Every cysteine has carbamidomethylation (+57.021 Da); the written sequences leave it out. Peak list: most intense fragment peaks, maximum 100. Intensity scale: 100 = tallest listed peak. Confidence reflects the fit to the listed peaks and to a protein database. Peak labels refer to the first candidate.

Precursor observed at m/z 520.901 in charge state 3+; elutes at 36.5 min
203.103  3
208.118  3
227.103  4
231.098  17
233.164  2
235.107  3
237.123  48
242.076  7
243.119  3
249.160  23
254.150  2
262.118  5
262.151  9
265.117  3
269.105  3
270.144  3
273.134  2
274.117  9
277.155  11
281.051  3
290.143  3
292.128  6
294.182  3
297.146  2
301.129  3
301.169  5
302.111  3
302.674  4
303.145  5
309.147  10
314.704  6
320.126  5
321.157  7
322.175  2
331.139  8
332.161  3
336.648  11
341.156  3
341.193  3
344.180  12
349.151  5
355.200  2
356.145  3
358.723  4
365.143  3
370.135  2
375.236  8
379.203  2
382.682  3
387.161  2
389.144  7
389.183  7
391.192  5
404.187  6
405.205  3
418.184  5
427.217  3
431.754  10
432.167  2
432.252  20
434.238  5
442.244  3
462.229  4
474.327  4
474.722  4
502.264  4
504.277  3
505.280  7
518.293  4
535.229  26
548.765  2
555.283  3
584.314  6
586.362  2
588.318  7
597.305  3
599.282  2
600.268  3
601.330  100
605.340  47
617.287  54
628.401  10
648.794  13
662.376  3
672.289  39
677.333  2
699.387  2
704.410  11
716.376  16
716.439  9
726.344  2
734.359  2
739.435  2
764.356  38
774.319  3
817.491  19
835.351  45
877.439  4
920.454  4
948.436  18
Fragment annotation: y2+ (290.143) | y3+ (404.187) | y4+ (535.229) | y5+ (672.289) | y5++ (336.648) | y6+ (835.351) | y6++ (418.184) | y7+ (948.436) | y7++ (474.722) | y11++ (648.794) | b2+ (265.117) | b7+ (726.344) | y3-NH3+ (387.161) | a2+ (237.123) | internal GSF-H2O (274.117) | internal GSF (292.128) | internal GGSF (349.151) | internal YGGS (365.143) | internal YHM (432.167)
Best match: TYGGSFLYHMNDR
Certainty: high
Chemical formula: C69H97N19O21S
Bonds covered: 7 of 12
Looks chimeric with: YLFPEESR, charge 2, m/z 520.76; its peaks: y2+ (262.151) | b2+ (277.155) | y3+ (391.192) | y5+ (617.287) | y6+ (764.356) | y7+ (877.439)

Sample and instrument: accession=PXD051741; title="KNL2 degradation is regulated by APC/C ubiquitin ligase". The sample analysed here came from Arabidopsis thaliana. Recorded for this sample: extract: IgG bead affinity purification, in-gel tryptic digest. Digestion: trypsin. Which instrument? maXis.